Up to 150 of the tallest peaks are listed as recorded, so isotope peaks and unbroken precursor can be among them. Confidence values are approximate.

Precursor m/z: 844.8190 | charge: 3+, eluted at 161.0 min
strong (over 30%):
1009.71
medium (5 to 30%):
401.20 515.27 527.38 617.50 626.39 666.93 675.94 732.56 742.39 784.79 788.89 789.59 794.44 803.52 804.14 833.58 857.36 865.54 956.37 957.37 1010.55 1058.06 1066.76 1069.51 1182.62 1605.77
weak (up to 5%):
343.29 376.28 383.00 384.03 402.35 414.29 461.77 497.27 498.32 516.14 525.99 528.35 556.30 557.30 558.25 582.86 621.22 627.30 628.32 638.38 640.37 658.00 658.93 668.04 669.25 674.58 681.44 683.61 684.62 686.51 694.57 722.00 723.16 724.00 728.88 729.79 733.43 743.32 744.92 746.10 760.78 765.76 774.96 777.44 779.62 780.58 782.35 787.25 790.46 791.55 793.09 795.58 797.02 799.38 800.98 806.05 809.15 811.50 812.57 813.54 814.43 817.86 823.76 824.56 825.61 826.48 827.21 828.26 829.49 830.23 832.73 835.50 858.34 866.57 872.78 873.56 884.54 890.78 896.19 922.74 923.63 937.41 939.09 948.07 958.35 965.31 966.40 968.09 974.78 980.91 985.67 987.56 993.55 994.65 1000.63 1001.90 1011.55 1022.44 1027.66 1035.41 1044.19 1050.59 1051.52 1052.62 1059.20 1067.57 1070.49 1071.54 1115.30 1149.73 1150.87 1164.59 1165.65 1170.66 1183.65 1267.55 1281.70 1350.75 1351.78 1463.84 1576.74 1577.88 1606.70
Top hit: (+229.16)-IAIPGLAGAGNSVLLVS(+27.99)NLNPER
Confidence: 85%
Monoisotopic mass: 2531.4274 Da | Explained intensity: 57% | Bond coverage: 15 of 22 | Taxon: Homo sapiens | Order taken from the database: I1-A2, P4-L6, G8-A9, N11-S12, P21-R23
Ions assigned:
- 401.20: y3
- 515.27: y4
- 628.32: y5
- 742.39: y6
- 857.36: y7
- 956.37: y8
- 1069.51: y9
- 1182.62: y10
- 414.29: b2
- 527.38: b3
- 794.44: b6
- 865.54: b7
- 993.55: b9
- 1050.59: b10
- 626.39: b12²⁺
- 1350.75: b13
- 1463.84: b14
- 732.56: b14²⁺
- 788.89: b15²⁺
- 1009.71: b19²⁺
- 1066.76: b20²⁺
- 617.50: b12-H2O²⁺
- 666.93: b13-H2O²⁺
- 402.35: y3 13C
- 516.14: y4 13C
- 528.35: b3 13C
- 743.32: y6 13C
- 858.34: y7 13C
- 866.57: b7 13C
- 957.37: y8 13C
- 994.65: b9 13C
- 1051.52: b10 13C
- 1070.49: y9 13C
- 1183.65: y10 13C
- 1351.78: b13 13C

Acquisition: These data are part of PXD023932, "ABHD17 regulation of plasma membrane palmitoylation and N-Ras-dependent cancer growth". Species of origin: Homo sapiens. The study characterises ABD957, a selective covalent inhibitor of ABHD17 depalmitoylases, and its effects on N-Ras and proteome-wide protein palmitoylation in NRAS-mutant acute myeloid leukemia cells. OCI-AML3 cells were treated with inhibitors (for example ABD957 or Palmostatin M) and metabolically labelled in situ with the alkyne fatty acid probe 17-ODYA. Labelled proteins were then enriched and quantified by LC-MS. Sample conditions: strain: OCI-AML3; material: cells. Proteolytic enzyme: trypsin. Fragmentation used: CID. Expect fragment mass errors of up to 0.5 m/z.